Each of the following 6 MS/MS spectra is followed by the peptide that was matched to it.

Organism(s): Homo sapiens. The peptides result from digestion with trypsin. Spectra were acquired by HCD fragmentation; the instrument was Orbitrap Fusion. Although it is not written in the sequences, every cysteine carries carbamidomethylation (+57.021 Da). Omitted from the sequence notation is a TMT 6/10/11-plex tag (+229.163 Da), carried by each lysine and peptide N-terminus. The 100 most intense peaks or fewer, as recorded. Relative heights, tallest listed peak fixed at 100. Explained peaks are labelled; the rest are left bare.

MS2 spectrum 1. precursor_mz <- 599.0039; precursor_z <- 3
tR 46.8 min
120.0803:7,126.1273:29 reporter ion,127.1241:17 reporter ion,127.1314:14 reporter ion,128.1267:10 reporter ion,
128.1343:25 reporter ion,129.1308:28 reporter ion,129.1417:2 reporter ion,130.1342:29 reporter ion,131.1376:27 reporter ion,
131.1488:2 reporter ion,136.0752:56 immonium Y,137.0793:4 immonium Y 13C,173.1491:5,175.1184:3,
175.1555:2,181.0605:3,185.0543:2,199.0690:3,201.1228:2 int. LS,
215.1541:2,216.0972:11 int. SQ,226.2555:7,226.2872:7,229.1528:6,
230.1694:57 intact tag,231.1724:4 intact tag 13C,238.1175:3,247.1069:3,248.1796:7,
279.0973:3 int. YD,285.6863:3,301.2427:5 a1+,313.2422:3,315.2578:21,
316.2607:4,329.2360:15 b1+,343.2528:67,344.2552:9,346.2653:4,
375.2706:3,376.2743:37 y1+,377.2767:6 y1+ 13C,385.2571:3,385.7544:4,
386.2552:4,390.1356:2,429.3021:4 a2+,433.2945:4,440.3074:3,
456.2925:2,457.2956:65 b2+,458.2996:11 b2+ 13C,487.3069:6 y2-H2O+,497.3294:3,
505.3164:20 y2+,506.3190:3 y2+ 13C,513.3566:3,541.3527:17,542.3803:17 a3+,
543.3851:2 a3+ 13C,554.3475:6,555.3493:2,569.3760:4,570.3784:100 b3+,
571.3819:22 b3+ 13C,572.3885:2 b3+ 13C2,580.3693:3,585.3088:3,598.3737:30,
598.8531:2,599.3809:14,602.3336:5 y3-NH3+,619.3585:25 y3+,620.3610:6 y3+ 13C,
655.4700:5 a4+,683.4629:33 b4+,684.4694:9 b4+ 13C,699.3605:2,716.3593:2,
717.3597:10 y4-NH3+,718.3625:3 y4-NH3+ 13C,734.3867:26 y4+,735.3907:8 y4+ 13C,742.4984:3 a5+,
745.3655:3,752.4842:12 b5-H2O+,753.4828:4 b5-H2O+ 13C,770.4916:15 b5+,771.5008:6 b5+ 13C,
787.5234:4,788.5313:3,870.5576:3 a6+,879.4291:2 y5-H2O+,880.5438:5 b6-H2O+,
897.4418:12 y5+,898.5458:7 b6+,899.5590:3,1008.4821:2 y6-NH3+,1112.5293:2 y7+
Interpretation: VQLLSQYDNEK [confident, 99%]
Calculated mass: 1793.9929 Da; Backbone bonds with an ion: 10 of 10; Observed mass: 1793.990 Da

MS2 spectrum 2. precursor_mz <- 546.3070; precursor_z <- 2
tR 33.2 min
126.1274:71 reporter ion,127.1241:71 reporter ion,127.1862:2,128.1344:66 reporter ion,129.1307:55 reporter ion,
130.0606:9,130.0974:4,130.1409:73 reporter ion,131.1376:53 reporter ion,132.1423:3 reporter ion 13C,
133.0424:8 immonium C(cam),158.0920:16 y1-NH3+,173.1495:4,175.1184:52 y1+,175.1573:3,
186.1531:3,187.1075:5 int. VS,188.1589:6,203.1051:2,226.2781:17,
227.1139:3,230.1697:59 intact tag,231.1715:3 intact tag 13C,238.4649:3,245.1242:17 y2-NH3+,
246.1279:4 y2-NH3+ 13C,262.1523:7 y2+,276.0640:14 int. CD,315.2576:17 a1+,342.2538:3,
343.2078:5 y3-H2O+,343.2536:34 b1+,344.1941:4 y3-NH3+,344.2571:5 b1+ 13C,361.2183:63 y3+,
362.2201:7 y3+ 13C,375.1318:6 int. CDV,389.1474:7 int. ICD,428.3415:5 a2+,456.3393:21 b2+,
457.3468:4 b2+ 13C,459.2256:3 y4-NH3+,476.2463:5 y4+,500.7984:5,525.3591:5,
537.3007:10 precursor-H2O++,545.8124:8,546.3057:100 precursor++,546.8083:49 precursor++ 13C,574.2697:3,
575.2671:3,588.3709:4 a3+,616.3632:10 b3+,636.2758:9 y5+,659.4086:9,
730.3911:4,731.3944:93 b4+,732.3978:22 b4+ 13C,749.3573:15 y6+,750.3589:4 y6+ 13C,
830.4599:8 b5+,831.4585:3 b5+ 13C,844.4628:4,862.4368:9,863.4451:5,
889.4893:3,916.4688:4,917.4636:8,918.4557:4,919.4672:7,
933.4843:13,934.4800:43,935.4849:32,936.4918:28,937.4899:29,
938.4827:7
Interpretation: LICDVSR [confident, 99%]
Calculated mass: 1090.6008 Da; Backbone bonds with an ion: 6 of 6; Observed mass: 1090.599 Da

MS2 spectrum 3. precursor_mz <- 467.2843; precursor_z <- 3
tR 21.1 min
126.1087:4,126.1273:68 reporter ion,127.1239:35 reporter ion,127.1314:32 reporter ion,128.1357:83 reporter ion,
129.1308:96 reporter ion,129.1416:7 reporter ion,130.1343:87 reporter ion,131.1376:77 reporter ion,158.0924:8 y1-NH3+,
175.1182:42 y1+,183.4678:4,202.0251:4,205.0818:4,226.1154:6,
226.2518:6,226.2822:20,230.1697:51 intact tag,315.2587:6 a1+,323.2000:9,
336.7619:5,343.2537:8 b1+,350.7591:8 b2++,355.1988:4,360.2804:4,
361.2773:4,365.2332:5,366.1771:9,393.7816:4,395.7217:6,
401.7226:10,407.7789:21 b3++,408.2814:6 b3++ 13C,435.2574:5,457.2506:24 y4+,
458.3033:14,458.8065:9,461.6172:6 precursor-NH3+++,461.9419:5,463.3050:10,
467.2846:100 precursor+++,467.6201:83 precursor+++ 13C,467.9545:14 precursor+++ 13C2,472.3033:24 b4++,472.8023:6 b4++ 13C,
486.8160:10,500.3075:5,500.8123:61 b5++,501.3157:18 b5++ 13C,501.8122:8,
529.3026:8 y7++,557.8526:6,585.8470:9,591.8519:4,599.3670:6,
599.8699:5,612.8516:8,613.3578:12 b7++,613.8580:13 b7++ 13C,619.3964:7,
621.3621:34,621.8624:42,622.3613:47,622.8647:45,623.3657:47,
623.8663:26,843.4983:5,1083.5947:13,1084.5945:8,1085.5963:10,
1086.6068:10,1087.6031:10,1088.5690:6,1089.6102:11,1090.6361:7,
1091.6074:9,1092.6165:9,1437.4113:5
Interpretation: LKNEGPQR [confident, 98%]
Calculated mass: 1398.8349 Da; Backbone bonds with an ion: 6 of 7; Observed mass: 1398.831 Da

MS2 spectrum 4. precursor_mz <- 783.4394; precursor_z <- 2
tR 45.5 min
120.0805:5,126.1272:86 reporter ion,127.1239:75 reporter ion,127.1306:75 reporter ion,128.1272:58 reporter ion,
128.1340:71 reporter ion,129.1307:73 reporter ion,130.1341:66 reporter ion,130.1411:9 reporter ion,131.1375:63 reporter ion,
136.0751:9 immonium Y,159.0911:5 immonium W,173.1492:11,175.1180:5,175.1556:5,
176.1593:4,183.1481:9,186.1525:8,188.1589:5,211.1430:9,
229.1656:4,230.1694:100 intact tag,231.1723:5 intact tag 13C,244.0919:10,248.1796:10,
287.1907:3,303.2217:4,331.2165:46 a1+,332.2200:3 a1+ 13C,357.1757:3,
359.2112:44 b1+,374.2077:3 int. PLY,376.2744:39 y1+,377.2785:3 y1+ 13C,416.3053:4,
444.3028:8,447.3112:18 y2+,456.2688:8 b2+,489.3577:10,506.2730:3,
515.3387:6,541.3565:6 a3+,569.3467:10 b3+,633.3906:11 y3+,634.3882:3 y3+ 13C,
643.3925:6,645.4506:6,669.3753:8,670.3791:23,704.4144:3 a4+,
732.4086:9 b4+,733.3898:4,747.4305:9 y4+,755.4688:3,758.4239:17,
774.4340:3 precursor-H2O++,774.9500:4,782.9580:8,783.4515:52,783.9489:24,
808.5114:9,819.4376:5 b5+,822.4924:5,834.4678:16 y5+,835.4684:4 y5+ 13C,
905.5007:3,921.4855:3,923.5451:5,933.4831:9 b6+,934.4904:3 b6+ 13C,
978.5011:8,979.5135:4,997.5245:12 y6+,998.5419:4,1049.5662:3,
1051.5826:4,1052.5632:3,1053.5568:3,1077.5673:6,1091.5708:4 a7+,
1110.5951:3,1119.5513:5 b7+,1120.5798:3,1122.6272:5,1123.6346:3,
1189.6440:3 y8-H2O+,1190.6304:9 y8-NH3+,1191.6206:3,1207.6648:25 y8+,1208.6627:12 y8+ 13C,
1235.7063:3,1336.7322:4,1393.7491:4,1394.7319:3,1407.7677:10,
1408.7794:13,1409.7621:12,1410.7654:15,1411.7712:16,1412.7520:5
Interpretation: EPLYSNWAK [confident, 99%]
Calculated mass: 1564.8655 Da; Backbone bonds with an ion: 8 of 8; Observed mass: 1564.864 Da

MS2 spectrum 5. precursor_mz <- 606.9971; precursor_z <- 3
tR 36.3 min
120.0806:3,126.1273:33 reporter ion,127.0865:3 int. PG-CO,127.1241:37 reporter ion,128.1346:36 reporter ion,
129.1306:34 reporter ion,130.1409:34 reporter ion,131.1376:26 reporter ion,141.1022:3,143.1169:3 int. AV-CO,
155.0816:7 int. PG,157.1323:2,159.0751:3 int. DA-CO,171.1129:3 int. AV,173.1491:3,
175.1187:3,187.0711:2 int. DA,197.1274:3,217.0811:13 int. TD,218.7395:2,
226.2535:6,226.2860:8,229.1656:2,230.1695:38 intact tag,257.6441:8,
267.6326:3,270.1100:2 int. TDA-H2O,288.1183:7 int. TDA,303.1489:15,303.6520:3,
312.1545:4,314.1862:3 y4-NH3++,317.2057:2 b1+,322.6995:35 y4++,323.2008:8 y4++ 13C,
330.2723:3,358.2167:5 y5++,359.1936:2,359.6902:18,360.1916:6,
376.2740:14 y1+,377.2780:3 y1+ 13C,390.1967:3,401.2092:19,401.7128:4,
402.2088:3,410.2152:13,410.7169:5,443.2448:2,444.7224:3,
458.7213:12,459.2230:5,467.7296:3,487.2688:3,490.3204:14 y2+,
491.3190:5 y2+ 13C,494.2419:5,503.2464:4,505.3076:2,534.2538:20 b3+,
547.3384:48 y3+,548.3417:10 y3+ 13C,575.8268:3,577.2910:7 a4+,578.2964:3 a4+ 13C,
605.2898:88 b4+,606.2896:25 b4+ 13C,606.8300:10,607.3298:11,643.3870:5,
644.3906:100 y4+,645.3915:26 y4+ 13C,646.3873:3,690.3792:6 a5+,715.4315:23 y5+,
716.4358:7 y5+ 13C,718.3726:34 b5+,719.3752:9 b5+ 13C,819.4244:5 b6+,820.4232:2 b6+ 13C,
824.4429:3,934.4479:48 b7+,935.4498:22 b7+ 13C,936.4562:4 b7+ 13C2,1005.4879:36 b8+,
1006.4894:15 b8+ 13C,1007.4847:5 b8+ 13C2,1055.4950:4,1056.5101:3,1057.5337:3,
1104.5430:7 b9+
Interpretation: SGCALTDAVAPGNK [confident, 99%]
Calculated mass: 1817.9711 Da; Backbone bonds with an ion: 12 of 13; Observed mass: 1817.969 Da

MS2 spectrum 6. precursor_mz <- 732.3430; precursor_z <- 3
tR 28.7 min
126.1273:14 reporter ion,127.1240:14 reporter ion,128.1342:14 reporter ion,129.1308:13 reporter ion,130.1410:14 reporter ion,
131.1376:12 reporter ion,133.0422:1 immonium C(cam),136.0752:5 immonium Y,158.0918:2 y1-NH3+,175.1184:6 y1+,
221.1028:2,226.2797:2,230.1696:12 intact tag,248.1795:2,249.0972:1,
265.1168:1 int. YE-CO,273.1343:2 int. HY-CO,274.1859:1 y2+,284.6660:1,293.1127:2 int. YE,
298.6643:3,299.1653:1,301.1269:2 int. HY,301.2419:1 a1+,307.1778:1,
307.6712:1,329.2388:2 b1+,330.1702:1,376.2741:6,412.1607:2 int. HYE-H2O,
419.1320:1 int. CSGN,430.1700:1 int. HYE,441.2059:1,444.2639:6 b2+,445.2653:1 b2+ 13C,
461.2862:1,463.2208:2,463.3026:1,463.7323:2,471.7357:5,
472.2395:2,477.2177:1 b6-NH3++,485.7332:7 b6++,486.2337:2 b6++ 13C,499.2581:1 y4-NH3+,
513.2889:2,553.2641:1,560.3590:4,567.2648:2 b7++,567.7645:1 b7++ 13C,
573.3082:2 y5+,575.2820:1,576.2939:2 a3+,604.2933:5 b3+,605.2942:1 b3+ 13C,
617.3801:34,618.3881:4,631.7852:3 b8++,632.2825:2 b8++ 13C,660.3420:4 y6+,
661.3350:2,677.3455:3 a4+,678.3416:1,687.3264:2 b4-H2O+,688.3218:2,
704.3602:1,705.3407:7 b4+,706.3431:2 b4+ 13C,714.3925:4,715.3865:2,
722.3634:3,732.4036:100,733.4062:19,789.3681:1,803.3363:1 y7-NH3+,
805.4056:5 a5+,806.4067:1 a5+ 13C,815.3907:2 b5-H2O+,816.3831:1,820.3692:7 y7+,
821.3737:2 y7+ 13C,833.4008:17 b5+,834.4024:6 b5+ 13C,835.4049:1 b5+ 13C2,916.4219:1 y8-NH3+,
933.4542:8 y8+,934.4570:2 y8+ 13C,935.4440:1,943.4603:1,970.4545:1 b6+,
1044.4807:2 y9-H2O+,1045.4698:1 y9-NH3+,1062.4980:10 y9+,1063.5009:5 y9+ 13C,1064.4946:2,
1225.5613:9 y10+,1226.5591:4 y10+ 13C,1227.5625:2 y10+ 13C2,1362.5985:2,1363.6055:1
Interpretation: VDCTQHYELCSGNQVR [confident, 99%]
Calculated mass: 2194.0098 Da; Backbone bonds with an ion: 13 of 15; Observed mass: 2194.007 Da